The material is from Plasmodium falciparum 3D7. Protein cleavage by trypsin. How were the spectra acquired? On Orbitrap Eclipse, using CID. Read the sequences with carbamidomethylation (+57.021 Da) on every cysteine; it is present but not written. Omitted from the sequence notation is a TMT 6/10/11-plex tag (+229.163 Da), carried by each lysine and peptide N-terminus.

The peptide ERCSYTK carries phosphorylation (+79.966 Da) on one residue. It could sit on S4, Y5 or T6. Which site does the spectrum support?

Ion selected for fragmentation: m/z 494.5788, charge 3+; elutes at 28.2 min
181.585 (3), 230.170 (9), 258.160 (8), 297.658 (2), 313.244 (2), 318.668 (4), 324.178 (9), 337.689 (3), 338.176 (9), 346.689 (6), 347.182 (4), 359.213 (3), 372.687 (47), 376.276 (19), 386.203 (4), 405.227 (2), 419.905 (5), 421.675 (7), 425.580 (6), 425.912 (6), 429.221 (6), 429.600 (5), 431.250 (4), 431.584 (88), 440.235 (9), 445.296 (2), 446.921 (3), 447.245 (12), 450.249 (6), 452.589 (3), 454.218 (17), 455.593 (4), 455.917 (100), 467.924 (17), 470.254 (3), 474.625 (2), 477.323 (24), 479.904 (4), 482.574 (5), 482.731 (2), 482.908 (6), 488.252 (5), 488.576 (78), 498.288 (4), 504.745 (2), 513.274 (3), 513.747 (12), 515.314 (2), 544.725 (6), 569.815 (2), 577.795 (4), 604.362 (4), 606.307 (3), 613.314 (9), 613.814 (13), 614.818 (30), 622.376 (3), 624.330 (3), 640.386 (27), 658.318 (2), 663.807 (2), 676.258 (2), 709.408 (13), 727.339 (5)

The site of modification is S4; the peptide is ERCS[+79.9663]YTK. Checked against b4(2+) at 421.675 and y3 at 640.386: S4 fits, no fit for Y5. b4(2+) at 421.675, y2 at 477.323 and y3 at 640.386: consistent with S4, not with T6.

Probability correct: 0.99
Marked peaks: 488.576 (precursor-18(3+)), 372.687 (b4-98(2+)), 640.386 (y3), 477.323 (y2), 376.276 (y1), 454.218 (b5-98(2+)), 709.408 (y4-98), 338.176 (b3(2+)), 230.170 (cleaved tag), 258.160 (b2(2+)), 421.675 (b4(2+)), 544.725 (b6-18(2+)), 498.288 (b2-17), 359.213 (b1), 513.274 (y6-98(2+)), 622.376 (y3-18), 515.314 (b2), 658.318 (b3-17), 504.745 (b6-98(2+))